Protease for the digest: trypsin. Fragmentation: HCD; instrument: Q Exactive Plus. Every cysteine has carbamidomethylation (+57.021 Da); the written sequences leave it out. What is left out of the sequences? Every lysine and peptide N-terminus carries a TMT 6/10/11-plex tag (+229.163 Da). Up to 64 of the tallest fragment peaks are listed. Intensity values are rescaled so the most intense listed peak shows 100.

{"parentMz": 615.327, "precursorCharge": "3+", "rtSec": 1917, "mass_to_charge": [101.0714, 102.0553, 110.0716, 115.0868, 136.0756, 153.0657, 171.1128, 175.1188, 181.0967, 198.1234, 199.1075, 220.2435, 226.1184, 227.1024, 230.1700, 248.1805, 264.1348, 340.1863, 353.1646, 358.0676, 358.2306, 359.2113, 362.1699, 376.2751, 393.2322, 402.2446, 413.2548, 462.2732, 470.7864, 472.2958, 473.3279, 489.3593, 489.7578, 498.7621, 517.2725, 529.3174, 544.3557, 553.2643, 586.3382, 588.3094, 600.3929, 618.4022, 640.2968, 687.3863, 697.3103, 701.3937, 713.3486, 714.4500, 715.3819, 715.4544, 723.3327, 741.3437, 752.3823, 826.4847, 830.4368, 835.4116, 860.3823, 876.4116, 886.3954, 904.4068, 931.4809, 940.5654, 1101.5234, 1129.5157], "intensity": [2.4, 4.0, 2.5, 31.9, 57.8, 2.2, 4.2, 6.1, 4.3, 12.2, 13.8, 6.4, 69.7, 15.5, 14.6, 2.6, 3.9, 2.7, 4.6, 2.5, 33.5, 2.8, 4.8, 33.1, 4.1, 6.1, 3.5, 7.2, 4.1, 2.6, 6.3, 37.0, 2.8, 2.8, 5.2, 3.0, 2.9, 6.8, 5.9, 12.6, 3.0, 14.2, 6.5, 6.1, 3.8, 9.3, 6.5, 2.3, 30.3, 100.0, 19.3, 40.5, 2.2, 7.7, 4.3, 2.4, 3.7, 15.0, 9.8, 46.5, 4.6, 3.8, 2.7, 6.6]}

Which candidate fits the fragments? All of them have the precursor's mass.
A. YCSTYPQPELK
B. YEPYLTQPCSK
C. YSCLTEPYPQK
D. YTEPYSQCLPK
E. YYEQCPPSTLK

YCSTYPQPELK, labeled A. Number of matched b and y ions: 13 for A, 2 for B, 3 for C, 3 for D and 3 for E.

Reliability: confident
Fragment matches: {"imm(Q)": 101.0714, "imm(E)": 102.0553, "imm(Y)": 136.0756, "int(PQ-CO)": 198.1234, "int(PE-CO)": 199.1075, "int(PQ)": 226.1184, "int(PE)": 227.1024, "intact tag": 230.1700, "int(PEL)": 340.1863, "y4++": 358.2306, "int(TYP)": 362.1699, "y1": 376.2751, "b1": 393.2322, "y5-H2O++": 413.2548, "y6-NH3++": 462.2732, "y6++": 470.7864, "y2": 489.3593, "b2": 553.2643, "y3-H2O": 600.3929, "y3": 618.4022, "b3": 640.2968, "a4": 713.3486, "y4": 715.4544, "b4-H2O": 723.3327, "b4": 741.3437, "y5-NH3": 826.4847, "a5": 876.4116, "b5-H2O": 886.3954, "b5": 904.4068, "y6": 940.5654, "a7": 1101.5234, "b7": 1129.5157}